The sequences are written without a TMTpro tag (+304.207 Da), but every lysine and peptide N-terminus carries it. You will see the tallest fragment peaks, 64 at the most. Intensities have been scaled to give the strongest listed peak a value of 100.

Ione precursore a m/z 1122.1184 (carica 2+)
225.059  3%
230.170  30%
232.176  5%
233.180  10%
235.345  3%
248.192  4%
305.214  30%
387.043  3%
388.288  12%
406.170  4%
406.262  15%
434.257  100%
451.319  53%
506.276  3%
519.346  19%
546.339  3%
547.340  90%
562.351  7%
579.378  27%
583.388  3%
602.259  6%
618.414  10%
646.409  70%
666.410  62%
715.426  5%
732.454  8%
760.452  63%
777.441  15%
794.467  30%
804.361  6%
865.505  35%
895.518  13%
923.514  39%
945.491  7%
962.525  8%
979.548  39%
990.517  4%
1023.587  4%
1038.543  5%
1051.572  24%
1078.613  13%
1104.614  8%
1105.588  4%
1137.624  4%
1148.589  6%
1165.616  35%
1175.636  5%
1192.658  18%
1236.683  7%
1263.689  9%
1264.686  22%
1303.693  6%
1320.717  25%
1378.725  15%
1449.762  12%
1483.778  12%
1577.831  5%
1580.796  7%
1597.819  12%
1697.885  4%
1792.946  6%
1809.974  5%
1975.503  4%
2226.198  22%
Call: ELVNYGANVNAQSQK, 0.99
Chemical formula: C85[13C]14H161N23[15N]4O31; Intensity explained: 86%; Backbone bonds with an ion: 14 of 14; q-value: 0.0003; Protein's organism: Mus musculus; Neutral mass: 2242.222 Da; Order not fixed by the main ion series: none
Assigned peaks: 434.257 (b1), 547.340 (b2), 646.409 (b3), 760.452 (b4), 666.410 (y3), 451.319 (y1), 923.514 (b5), 979.548 (y6), 865.505 (y5), 1165.616 (b8), 794.467 (y4), 305.214 (cleaved tag), 579.378 (y2), 1320.717 (y10), 1051.572 (b7), 1264.686 (b9), 519.346 (a2), 1192.658 (y8), 777.441 (y4-NH3), 1378.725 (b10), 406.262 (a1), 1078.613 (y7), 895.518 (a5), 1449.762 (b11), 1483.778 (y11), 1597.819 (y12), 618.414 (a3), 1263.689 (y9), 962.525 (b6-H2O), 732.454 (a4), 1236.683 (a9), 1580.796 (y12-NH3), 562.351 (y2-NH3), 1148.589 (b8-NH3), 1303.693 (y10-NH3), 1577.831 (b12), 1809.974 (y14), 1175.636 (y8-NH3), 1137.624 (a8), 406.170 (internal-NYGA)

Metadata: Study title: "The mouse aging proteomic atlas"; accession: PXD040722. The origin of the sample is Mus musculus. Recorded for this sample: strain: C57BL/6J; genotype: wild type; mixed in run: ages 6, 15, 24 and 30 months. The peptides come from proteins digested with trypsin. MS used: Orbitrap Fusion Lumos.